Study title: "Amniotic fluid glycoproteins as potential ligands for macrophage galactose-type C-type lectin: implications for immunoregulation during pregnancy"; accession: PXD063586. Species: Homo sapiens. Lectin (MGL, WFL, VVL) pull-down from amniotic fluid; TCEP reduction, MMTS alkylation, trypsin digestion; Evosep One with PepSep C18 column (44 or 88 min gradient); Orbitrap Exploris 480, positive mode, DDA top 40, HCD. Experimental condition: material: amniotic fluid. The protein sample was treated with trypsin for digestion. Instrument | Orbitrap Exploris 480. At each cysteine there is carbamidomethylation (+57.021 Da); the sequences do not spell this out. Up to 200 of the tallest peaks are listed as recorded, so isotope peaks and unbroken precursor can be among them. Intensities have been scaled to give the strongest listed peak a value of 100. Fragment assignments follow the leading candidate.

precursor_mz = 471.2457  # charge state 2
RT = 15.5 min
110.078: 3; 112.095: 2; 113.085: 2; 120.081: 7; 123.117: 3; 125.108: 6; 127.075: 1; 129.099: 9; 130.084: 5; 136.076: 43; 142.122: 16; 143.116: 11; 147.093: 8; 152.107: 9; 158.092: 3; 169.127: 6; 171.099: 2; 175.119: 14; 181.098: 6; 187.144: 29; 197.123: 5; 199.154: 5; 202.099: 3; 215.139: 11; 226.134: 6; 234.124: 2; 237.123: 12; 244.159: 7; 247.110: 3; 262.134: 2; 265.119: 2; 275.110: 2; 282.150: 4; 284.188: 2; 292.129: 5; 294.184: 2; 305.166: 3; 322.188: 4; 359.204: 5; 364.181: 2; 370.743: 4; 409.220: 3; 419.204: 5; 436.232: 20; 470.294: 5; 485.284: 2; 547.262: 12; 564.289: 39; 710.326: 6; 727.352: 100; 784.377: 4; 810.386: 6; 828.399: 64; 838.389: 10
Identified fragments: 120.081 -> immonium F, 136.076 -> immonium Y, 158.092 -> y1-NH3, 175.119 -> y1, 187.144 -> a2, 215.139 -> b2, 237.123 -> int TY-CO, 247.110 -> int TY-H2O, 265.119 -> int TY, 292.129 -> int YQ, 322.188 -> y2, 364.181 -> y5 2+, 419.204 -> y3-NH3, 436.232 -> y3, 547.262 -> y4-NH3, 564.289 -> y4, 710.326 -> y5-NH3, 727.352 -> y5, 810.386 -> y6-H2O, 828.399 -> y6
Top hit: LTYQNFR, secure
Mods: none
Calculated mass: 940.4767 Da
Precursor error: +0.2 ppm
Backbone bonds with an ion: 6 of 6
From protein: FRAS1-related extracellular matrix protein 2 (FREM2, Q5SZK8)
Location: 1759-1765
Protein's organism: Homo sapiens
Neutral mass: 940.477 Da
Stretches of unproven order: none